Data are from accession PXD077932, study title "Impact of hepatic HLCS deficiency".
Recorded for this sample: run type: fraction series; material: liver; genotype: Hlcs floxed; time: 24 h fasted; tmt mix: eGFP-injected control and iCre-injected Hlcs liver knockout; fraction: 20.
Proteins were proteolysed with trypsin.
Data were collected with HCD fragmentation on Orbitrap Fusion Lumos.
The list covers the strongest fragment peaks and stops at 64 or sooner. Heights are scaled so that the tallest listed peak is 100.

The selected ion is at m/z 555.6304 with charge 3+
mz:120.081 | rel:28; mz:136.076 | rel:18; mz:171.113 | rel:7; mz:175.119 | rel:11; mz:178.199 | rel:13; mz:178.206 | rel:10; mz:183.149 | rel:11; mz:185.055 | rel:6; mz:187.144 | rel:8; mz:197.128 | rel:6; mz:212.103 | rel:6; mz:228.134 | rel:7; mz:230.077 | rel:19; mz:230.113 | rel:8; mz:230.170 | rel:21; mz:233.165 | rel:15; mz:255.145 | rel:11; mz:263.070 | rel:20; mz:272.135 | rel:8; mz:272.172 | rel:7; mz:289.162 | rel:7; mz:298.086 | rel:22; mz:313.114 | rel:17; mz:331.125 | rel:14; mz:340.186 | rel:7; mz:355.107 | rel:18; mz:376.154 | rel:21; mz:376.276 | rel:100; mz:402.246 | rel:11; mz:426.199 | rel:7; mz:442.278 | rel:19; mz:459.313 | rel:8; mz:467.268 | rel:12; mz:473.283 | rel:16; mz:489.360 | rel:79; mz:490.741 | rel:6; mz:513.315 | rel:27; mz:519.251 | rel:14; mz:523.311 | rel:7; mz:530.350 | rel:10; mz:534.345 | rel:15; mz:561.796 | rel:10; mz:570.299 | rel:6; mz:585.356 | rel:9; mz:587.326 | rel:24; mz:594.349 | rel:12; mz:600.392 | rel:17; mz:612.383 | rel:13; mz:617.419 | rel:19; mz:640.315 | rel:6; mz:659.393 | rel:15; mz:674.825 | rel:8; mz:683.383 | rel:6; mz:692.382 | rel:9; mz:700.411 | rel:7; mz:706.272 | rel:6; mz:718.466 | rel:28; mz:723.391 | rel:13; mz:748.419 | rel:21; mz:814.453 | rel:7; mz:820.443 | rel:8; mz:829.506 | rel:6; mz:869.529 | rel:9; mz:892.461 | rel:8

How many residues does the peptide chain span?
Residues: 12.

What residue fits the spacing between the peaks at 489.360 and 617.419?
Observed difference: 128.059. Matching residue: glutamine (Q). Residue mass: 128.059.

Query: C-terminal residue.
Lysine [K].

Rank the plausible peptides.
DNTIM[Oxidation]DLQTQLK[TMT6plex] - 99%

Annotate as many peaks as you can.
376.276,y1
489.360,y2
718.466,y4
230.170,intact tag
376.154,int(IM[Oxidation]D)
230.077,b2
617.419,y3
313.114,b3-H2O
600.392,y3-NH3
331.125,b3
426.199,b4-H2O
829.506,y5-NH3
706.272,b6

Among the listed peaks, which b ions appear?
b2, b3 and b6.

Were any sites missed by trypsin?
Missed sites: 0.

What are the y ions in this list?
y1, y2, y3 and y4.

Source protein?
ELKS/Rab6-interacting/CAST family member 1 (Erc1, Q99MI1), residues 148 to 159.